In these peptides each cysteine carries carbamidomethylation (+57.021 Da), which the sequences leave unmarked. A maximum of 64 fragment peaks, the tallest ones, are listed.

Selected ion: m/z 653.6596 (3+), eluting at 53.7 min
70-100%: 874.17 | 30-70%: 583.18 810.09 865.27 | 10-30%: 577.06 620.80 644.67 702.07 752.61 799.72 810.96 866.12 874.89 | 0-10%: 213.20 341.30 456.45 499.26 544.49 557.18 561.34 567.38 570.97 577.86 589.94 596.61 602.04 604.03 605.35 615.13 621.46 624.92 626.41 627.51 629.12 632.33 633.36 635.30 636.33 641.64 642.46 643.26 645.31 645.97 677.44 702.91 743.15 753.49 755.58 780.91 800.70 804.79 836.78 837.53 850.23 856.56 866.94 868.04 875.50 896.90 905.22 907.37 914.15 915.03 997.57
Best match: VIQDTSIDPVESERNEK - 99%
Chemical formula: C81H135N23O33
Mass error: -1.2 ppm
Matched intensity: 51%
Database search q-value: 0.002
Order not fixed by the main ion series: S6-I7, P9-K17
Peak annotations:
544.49  y9(2+)
602.04  y10(2+)
702.07  y12(2+)
752.61  y13(2+)
810.09  y14(2+)
874.17  y15(2+)
583.18  y15(3+)
620.80  y16(3+)
213.20  b2
341.30  b3
557.18  b5
577.06  y15-H2O(3+)
626.41  b6-H2O

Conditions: Organism: Magallana gigas. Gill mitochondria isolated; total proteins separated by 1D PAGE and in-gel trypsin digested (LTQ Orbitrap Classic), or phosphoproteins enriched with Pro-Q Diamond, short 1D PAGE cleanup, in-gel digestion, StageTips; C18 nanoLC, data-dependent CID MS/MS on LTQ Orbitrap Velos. Conditions of this sample: material: gill mitochondria; extract: phosphoprotein-enriched mitochondrial proteins. Cleavage enzyme: trypsin. Ion dissociation was performed by CID. The fragment scans are low resolution (about ±0.5 m/z).